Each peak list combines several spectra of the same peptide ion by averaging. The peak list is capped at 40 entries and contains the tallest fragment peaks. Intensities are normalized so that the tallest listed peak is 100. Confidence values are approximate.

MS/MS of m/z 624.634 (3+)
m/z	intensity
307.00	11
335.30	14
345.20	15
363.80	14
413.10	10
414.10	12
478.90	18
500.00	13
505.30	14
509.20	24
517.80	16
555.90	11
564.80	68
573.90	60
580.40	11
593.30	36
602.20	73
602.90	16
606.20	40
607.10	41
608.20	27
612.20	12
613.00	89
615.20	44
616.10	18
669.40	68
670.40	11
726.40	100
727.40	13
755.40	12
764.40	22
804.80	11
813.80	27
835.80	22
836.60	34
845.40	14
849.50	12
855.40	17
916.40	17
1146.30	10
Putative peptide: GSSLFTTNQLPGM(ox)DM(ox)IK
Estimated probability: 85%
Modified residues: oxidation on M13 and oxidation on M15 | Cleavages seen: 4 of 16 | Protein: Nuclear receptor coactivator 2 (Ncoa2, Q9WUI9) | Protein positions: 1439-1455 | Order not fixed by the main ion series: G1-L4, F5-T6, T7-P11, M13-K17
Fragment annotation: 335.30 y5(2+), 345.20 b4, 363.80 y6(2+), 505.30 y4-NH3, 564.80 b11-H2O(2+), 573.90 b11(2+), 593.30 b6, 602.20 b12(2+), 669.40 y5, 670.40 y5 13C, 726.40 y6, 727.40 y6 13C, 755.40 y13-H2O(2+), 764.40 y13(2+)

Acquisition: The specimen is from Rattus norvegicus. Which fragmentation method? CID. Expect fragment mass errors of up to 0.5 m/z.